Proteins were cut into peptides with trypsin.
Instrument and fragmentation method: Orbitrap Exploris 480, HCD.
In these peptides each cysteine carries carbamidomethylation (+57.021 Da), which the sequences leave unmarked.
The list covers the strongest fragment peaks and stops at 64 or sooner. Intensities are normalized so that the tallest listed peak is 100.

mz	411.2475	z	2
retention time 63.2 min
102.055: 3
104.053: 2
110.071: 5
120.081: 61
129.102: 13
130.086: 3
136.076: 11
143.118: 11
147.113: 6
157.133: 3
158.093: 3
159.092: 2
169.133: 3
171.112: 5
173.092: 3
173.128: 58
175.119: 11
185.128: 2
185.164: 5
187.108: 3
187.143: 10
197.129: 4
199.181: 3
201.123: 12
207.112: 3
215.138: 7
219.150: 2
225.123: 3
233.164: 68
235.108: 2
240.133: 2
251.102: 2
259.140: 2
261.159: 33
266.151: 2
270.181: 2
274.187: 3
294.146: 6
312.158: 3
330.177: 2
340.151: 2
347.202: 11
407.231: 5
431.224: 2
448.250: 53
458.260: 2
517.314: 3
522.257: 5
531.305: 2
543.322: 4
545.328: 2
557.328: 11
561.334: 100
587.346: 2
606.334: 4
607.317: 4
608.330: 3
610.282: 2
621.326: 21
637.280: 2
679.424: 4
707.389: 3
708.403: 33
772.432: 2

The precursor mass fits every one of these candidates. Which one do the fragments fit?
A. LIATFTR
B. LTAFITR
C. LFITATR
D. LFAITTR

It is C, LFITATR.

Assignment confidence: 95%
Peak assignments:
* 120.081 = Imm-F
* 158.093 = y1-NH3+
* 173.092 = internal TA
* 175.119 = y1+
* 187.143 = internal IT-CO
* 197.129 = internal IT-H2O
* 215.138 = internal IT
* 233.164 = a2+
* 259.140 = y2-NH3+
* 261.159 = b2+
* 330.177 = y3-NH3+
* 347.202 = y3+
* 431.224 = y4-NH3+
* 448.250 = y4+
* 543.322 = y5-H2O+
* 561.334 = y5+
* 708.403 = y6+